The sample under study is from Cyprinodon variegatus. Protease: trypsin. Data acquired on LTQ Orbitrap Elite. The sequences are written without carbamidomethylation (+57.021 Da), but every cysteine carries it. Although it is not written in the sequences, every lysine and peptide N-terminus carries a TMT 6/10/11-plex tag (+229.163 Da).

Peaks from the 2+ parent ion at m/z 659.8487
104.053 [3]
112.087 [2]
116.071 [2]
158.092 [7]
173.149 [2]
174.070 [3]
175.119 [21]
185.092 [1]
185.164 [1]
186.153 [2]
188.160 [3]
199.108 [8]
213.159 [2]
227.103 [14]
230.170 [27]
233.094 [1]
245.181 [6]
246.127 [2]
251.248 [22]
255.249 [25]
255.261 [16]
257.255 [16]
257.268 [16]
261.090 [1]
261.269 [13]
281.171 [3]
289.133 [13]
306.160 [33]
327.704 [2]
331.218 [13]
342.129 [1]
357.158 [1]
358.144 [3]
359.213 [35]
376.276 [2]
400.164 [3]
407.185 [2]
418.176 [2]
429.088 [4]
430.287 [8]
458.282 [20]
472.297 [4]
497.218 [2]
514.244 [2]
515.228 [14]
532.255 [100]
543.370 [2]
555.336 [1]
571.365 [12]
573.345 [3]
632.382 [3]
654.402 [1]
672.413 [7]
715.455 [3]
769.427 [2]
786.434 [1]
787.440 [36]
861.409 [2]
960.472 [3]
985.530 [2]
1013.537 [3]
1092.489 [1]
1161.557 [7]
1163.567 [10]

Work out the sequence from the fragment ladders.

Charge 2+ and m/z 659.8487 put the neutral mass of the precursor at 1317.683 Da.

Take water plus a proton (19.018) as the start and read the y series from the C-terminus:
y1 175.119: +156.101 = R
y2 306.160: +131.041 = M
y4 532.255: +226.095 = a gap that fits E + P (order open)
y? 861.409: +329.154 = a stretch of undetermined residues
Gap from the last y ion to MH+: 457.28 = a gap that fits D + L/I, or E + V, after taking off the terminal +229.16 (order open)

Beginning at a proton (1.007), read the b ions from the N-terminus:
b1 359.213: +358.206 = E with the terminal +229.16
b2 458.282: +99.069 = V
b3 571.365: +113.083 = L/I
b4 672.413: +101.048 = T
b5 787.440: +115.027 = D
b7 1013.537: +226.097 = a gap that fits E + P (order open)
Last b -> MH+ - H2O (whole peptide): 287.14 = a gap that fits M + R, or T + W (order open)

Result: EVLTD<gap 226.097>MR, incomplete where a mass is shown. L = Leu or Ile.

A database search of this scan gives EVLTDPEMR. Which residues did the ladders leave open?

226.097 Da is PE, whose residues add up to 226.095.
Whole peptide: calculated 1317.680 Da, measured 1317.683.

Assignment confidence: 0.99
Annotated peaks:
| m/z | ion |
|---|---|
| 104.053 | Imm-M |
| 112.087 | Imm-R-NH3 |
| 158.092 | y1-NH3+ |
| 175.119 | y1+ |
| 185.164 | internal VL-CO |
| 199.108 | internal PE-CO |
| 213.159 | internal VL |
| 227.103 | internal PE |
| 230.170 | tag ion |
| 233.094 | internal EM-CO |
| 261.090 | internal EM |
| 289.133 | y2-NH3+ |
| 306.160 | y2+ |
| 331.218 | a1+ |
| 342.129 | internal DPE |
| 358.144 | internal PEM |
| 359.213 | b1+ |
| 418.176 | y3-NH3+ |
| 430.287 | a2+ |
| 458.282 | b2+ |
| 514.244 | y4-H2O+ |
| 515.228 | y4-NH3+ |
| 532.255 | y4+ |
| 543.370 | a3+ |
| 571.365 | b3+ |
| 654.402 | b4-H2O+ |
| 672.413 | b4+ |
| 769.427 | b5-H2O+ |
| 787.440 | b5+ |
| 861.409 | y7+ |
| 1013.537 | b7+ |